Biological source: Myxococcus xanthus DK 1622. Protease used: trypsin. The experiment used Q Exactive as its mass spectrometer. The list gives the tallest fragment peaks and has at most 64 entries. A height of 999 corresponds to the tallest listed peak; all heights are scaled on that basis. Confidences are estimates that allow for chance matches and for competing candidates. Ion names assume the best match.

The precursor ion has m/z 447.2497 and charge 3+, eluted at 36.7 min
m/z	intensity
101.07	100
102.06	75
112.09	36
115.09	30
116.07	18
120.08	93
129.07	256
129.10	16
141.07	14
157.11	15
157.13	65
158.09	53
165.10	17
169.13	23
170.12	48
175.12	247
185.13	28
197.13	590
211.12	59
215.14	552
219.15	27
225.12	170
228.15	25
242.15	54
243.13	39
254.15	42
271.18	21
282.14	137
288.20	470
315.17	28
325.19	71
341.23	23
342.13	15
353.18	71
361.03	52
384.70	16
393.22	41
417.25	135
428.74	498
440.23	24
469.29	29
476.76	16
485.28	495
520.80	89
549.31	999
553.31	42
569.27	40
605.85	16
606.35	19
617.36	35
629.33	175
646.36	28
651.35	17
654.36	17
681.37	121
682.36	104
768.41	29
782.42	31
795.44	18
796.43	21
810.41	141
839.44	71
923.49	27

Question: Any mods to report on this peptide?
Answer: None to report.

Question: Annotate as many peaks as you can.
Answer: 101.07 int GA-28 | 102.06 a1 | 112.09 immonium R-17 | 129.07 int GA | 157.11 y1-18 | 157.13 int AI-28 | 158.09 y1-17 | 175.12 y1 | 185.13 int AI | 215.14 a2 | 225.12 b2-18 | 228.15 int AR | 242.15 int IGA | 243.13 b2 | 271.18 y2-17 | 282.14 b3-18 | 288.20 y2 | 315.17 y5^2+ | 341.23 int IAR | 342.13 int PDE | 353.18 b4-18 | 384.70 y6-17^2+ | 393.22 y6^2+ | 417.25 y3 | 428.74 y7^2+ | 440.23 int ARPD | 476.76 y8-17^2+ | 485.28 y8^2+ | 520.80 y9^2+ | 549.31 y10^2+ | 605.85 y11^2+ | 606.35 y11^2+ 13C | 629.33 y5 | 768.41 y6-17 | 839.44 y7-17 | 923.49 b9

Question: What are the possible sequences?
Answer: EIGAIARPDEIR, 99%

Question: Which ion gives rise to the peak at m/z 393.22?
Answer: m/z 393.22 corresponds to y6^2+, i.e. the last 6 residues (RPDEIR), charge 2+.